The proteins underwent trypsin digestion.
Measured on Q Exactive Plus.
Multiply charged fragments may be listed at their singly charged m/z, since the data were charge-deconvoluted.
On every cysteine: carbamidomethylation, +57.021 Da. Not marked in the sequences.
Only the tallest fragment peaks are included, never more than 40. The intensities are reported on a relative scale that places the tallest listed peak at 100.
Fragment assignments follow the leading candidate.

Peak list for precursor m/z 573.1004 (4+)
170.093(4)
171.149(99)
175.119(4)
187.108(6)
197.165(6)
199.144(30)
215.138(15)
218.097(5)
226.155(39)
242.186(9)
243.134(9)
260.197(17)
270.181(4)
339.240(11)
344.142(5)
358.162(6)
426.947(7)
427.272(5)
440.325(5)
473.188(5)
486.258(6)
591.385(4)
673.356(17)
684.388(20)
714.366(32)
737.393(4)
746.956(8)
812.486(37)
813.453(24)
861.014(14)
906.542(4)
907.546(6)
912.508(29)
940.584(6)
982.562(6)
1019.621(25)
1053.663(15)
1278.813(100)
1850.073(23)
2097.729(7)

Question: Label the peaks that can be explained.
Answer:
* 260.197 = y2
* 812.486 = y7
* 940.584 = y8
* 1053.663 = y9
* 591.385 = y10++
* 1278.813 = y11
* 426.947 = y11+++
* 746.956 = y13++
* 861.014 = y15++
* 1850.073 = y16
* 199.144 = b2
* 440.325 = b4
* 684.388 = b6
* 912.508 = b8
* 242.186 = y2-H2O
* 171.149 = a2
* 215.138 = int(IE-CO)
* 226.155 = int(PK)
* 243.134 = int(IE)
* 339.240 = int(PKI)
* 344.142 = int(DID)
* 358.162 = int(IED)
* 473.188 = int(EDID)
* 486.258 = int(KIED)

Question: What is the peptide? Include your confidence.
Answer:
1. VVKIEDIDVPKIKPNEVLIK (confidence 99%)